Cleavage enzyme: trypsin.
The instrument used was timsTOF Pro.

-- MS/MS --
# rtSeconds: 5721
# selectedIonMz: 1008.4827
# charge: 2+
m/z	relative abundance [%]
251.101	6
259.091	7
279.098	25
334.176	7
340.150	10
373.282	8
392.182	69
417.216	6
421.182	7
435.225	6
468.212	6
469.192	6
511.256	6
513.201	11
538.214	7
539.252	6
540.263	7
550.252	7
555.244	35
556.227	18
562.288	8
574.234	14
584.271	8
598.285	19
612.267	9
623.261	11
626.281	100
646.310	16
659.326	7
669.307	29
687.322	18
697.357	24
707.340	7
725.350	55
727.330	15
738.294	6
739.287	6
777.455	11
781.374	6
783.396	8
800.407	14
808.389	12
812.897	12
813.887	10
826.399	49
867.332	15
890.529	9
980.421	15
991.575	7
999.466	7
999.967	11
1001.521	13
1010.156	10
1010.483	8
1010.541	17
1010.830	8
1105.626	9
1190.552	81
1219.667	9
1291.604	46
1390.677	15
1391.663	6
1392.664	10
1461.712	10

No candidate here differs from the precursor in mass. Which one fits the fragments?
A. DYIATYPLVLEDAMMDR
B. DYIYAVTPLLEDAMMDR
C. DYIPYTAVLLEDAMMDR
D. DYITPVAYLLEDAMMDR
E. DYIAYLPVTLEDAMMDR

B

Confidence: 99%
Matched peaks: {"251.101": "a2", "279.098": "b2", "334.176": "YAV internal", "392.182": "b3", "421.182": "y3", "435.225": "YAVT internal", "511.256": "YIYA internal", "555.244": "b4", "598.285": "a5", "623.261": "y5", "626.281": "b5", "646.310": "y11^2", "687.322": "y12-NH3^2", "697.357": "a6", "707.340": "b6-H2O", "725.350": "b6", "738.294": "y6", "808.389": "b7-H2O", "812.897": "y14^2", "826.399": "b7", "867.332": "y7", "980.421": "y8", "999.466": "parent-H2O^2", "999.967": "parent-NH3^2", "1190.552": "y10", "1291.604": "y11", "1390.677": "y12", "1461.712": "y13"}